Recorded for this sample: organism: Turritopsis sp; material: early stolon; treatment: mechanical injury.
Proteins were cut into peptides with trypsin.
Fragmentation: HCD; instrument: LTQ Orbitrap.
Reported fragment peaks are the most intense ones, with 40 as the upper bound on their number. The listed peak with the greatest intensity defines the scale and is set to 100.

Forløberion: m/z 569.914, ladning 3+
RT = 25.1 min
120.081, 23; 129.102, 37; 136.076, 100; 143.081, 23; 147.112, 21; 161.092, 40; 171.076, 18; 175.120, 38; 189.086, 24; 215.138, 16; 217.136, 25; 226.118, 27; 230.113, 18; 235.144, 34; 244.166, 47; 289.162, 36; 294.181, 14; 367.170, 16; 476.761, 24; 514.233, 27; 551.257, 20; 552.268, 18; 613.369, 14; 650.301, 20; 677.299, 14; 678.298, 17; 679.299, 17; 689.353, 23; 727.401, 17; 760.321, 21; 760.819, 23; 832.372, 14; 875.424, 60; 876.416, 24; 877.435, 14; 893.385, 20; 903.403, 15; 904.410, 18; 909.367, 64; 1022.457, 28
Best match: STSGDTHLGGEDFDNR
Estimated probability: 90%
Mods: none; Elemental formula: C68H102N22O30; Matched intensity: 33%; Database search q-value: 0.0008; Neutral mass: 1706.720 Da; Order not shown by the fragments: S1-T2, S3-H7, G9-D12, F13-D14
Ion assignments: y1 +R = 175.120 | y2 +N = 289.162 | y4 +FD = 551.257 | y8 = 909.367 | y9 +L = 1022.457 | y14²⁺ = 760.321 | b2 +ST = 189.086 | y12-H2O²⁺ = 679.299 | b2-H2O = 171.076 | a2 = 161.092 | imm F = 120.081 | y14²⁺ iso1 = 760.819